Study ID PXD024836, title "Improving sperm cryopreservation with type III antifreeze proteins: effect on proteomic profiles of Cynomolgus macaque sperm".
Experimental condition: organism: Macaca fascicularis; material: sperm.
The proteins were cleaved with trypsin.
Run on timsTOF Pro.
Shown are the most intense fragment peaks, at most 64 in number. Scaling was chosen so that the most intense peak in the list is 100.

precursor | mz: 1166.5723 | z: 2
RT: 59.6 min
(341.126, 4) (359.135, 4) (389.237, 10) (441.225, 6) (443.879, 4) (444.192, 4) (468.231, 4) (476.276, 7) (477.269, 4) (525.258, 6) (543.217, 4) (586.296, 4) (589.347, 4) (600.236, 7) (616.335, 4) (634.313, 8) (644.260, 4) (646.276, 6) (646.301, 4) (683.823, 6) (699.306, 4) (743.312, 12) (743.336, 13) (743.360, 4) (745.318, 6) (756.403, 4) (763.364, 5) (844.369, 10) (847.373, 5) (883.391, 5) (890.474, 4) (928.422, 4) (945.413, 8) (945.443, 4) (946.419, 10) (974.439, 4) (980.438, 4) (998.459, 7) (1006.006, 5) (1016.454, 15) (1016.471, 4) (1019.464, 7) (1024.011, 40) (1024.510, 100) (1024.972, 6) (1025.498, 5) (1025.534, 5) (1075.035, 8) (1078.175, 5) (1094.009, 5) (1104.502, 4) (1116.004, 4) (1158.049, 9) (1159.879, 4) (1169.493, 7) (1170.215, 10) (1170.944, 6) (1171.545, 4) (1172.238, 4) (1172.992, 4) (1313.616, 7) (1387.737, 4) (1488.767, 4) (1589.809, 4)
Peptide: GEVPC(cam)TVTTASPLEEATLSELK
Probability: 99%
Chemical formula: C99H166N24O38S
Mass error: -9.2 ppm
Matched intensity: 30%
Bonds covered: 12 of 21
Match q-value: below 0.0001
Stretches of unproven order: G1-V3, P4-C5, S11-L13, E15-T17, E20-K22
Matched peaks:
389.237,y3+
476.276,y4+
589.347,y5+
890.474,y8+
1387.737,y13+
1488.767,y14+
1589.809,y15+
1024.011,y19++
543.217,b5+
644.260,b6+
743.336,b7+
844.369,b8+
945.443,b9+
1016.471,b10+
1313.616,b13+
998.459,b10-H2O+
1158.049,precursor-NH3++
341.126,int(PC(cam)T-H2O)
359.135,int(PC(cam)T)